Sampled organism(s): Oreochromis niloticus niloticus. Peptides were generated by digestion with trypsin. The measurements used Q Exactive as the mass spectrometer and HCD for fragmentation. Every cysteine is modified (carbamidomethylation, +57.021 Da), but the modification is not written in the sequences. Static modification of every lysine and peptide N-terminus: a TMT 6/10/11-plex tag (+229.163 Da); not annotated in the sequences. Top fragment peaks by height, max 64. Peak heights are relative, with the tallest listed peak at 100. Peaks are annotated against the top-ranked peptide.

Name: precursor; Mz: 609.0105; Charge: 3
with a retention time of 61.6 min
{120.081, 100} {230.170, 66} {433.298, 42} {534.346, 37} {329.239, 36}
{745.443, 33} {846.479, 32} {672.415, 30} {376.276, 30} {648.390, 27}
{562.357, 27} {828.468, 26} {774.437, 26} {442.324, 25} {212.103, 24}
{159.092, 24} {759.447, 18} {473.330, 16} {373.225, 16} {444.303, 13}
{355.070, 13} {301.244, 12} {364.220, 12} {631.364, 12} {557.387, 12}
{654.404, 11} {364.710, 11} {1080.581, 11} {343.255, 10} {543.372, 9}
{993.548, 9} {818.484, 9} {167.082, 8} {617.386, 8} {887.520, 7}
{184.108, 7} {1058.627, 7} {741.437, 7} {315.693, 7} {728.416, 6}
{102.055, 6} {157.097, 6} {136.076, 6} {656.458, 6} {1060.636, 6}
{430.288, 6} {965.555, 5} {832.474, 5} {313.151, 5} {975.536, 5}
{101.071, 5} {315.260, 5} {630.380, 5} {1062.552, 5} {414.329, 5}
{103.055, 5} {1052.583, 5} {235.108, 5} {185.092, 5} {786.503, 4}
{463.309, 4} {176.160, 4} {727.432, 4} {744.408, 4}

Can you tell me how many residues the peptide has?
The peptide is 13 residues long.

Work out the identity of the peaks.
m/z 376.276: y1 +K
m/z 433.298: y2 +G
m/z 534.346: y3 +T
m/z 648.390: y4 +N
m/z 745.443: y5 +P
m/z 373.225: y5^2
m/z 832.474: y6 +S
m/z 343.255: b1 +L
m/z 444.303: b2 +T
m/z 557.387: b3 +L
m/z 672.415: b4 +D
m/z 759.447: b5 +S
m/z 846.479: b6 +S
m/z 993.548: b7 +F
m/z 1080.581: b8 +S
m/z 630.380: y4-H2O
m/z 631.364: y4-NH3
m/z 315.693: y4-H2O^2
m/z 727.432: y5-H2O
m/z 728.416: y5-NH3
m/z 364.220: y5-H2O^2
m/z 364.710: y5-NH3^2
m/z 654.404: b4-H2O
m/z 741.437: b5-H2O
m/z 828.468: b6-H2O
m/z 975.536: b7-H2O
m/z 315.260: a1
m/z 818.484: a6
m/z 965.555: a7
m/z 1052.583: a8
m/z 157.097: internal SP-CO
m/z 167.082: internal SP-H2O
m/z 184.108: internal PN-CO
m/z 185.092: internal SP
m/z 212.103: internal PN
m/z 235.108: internal SF
m/z 313.151: internal PNT
m/z 120.081: F immonium
m/z 230.170: cleaved tag

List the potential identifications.
LTLDSSFSPNTGK
Confidence: high

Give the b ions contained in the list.
b1, b2, b3, b4, b5, b6, b7 and b8.

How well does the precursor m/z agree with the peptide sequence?
Against the calculated m/z of 609.0084, the error is +3.4 ppm.